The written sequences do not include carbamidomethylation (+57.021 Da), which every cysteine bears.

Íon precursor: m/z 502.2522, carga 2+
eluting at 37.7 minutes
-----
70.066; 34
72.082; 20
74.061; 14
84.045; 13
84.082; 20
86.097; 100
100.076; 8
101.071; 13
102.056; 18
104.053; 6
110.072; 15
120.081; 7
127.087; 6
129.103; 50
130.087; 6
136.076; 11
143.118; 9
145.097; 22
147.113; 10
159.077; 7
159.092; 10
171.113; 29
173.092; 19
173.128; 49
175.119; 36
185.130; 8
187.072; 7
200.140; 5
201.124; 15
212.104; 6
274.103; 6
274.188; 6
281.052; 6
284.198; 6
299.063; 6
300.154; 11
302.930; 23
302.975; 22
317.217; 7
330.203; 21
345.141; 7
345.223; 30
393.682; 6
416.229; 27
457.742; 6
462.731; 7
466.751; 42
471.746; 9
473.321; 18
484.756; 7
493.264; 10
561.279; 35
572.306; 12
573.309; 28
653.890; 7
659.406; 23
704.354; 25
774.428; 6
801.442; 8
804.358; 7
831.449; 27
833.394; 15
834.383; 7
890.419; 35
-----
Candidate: LGEMNNAVR [99%]
Mods: none | Molecular formula: C40H70N14O14S | Mass error: -1.8 ppm | Matched intensity: 35% | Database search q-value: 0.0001 | Organism: Homo sapiens | Order not shown by the fragments: none
Peak assignments: immonium L/I (86.097); y1 (175.119); y8 (890.419); y3 (345.223); b2 (171.113); y5 (573.309); y6 (704.354); immonium V (72.082); immonium E (102.056); y7 (833.394); immonium E-H2O (84.045); b3 (300.154); a2 (143.118); immonium M (104.053); y2 (274.188)
Apparently also in the isolation window: ATGDWKGLR/2 at m/z 502.27, with b2 (173.092); b4 (345.141); y4 (473.321); y6 (774.428); y7 (831.449)

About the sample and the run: The specimen is from Homo sapiens. Affinity purification–mass spectrometry to identify interaction partners of the histone acetyltransferase KAT6A. FLAG-HA-tagged wild-type KAT6A, a winged helix WH1 KQ-AA DNA-binding mutant and a FLAG-HA-GFP control were stably expressed in HEK293 cells and immunoprecipitated, in biological triplicates. Sample conditions: strain: HEK293; material: cells; extract: FLAG immunoprecipitation. Enzyme: trypsin. Fragmentation was carried out by HCD, with Q Exactive HF as the instrument.